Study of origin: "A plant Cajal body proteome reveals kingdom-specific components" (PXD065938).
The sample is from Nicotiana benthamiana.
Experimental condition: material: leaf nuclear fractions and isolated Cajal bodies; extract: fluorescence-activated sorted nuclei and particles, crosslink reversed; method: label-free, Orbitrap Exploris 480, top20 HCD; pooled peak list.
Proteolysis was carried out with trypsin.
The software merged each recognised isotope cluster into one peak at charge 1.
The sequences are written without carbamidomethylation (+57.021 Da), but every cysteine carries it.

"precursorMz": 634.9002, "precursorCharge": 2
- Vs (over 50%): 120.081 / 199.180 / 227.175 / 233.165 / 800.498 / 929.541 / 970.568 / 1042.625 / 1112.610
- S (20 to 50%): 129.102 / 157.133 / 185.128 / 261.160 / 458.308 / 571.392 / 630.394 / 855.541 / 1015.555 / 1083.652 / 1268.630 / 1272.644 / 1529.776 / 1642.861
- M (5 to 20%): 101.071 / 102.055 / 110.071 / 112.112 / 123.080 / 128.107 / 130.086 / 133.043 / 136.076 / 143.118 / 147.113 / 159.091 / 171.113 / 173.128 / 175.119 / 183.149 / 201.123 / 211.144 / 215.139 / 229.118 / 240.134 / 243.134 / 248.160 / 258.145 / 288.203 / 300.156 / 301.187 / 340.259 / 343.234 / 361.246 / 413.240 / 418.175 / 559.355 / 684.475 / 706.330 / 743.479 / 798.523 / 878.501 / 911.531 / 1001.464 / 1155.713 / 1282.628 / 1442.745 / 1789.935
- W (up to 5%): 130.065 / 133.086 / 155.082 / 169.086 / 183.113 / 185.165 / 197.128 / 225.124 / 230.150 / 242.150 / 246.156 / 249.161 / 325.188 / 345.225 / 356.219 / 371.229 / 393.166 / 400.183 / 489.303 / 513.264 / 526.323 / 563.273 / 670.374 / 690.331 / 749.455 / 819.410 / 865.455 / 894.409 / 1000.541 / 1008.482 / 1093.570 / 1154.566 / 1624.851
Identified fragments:
y1	175.119
y2	246.156
y3	345.225
y4	458.308
y5	559.355
y6	630.394
y7	743.479
y8	800.498
y9	929.541
y10	1042.625
y11	1155.713
b2	227.175
b3	340.259
b5	526.323
y9-H2O	911.531
a2	199.180
int GLA	242.150
int IEG	300.156
int LIE	356.219
int LIEG	413.240
imm(E)	102.055
Proposed peptides: {"ILIEGLATLVAR": "confident, 99%"}
PTMs: none | Calculated mass: 1267.7864 Da | Error: -0.4 ppm | Bonds covered: 11 of 11 | Neutral mass: 1267.786 Da | Order taken from the database: none